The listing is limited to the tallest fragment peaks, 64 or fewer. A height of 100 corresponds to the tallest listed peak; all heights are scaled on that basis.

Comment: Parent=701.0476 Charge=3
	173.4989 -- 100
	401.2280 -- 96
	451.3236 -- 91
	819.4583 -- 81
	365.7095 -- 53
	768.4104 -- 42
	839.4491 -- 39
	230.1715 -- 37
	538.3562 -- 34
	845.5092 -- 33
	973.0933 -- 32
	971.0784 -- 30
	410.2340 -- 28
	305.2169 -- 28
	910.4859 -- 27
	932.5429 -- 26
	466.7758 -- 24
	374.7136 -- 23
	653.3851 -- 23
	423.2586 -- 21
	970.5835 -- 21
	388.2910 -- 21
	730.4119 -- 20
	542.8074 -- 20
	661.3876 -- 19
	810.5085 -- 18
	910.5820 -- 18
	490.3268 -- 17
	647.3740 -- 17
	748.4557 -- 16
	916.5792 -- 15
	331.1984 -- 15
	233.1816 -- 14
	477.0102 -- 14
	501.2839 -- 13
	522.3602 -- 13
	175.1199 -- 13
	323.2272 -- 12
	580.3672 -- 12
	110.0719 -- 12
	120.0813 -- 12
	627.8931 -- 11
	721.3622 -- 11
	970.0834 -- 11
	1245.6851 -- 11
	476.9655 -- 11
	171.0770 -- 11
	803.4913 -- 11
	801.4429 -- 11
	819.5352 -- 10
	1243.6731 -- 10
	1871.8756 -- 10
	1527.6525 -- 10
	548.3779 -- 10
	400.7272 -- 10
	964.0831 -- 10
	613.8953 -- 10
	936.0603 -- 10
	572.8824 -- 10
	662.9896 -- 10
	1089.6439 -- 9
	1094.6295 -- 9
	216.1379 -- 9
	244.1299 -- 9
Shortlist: {"[TMTpro]-EVQSALSTAAADDSK[TMTpro]": 0.99}
Elemental formula: C76[13C]14H151N19[15N]4O33
Matched intensity: 31%
Bonds covered: 9 of 14
From protein: Chromodomain Y-like protein (Cdyl, Q9WTK2)
Species: Mus musculus
Observed mass: 2100.121 Da
Interpreted peaks: {"451.3236": "y1", "819.4583": "b5", "768.4104": "y4", "839.4491": "y5", "538.3562": "y2", "305.2169": "cleaved tag", "910.4859": "y6", "932.5429": "b6", "653.3851": "y3", "730.4119": "b4-H2O", "661.3876": "b3", "801.4429": "b5-H2O", "244.1299": "TAA internal"}

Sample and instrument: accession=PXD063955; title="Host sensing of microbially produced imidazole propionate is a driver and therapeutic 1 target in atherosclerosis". The biological source of the sample is Mus musculus. Enzyme: trypsin. Tandem mass spectra were obtained on Orbitrap Fusion by means of HCD fragmentation.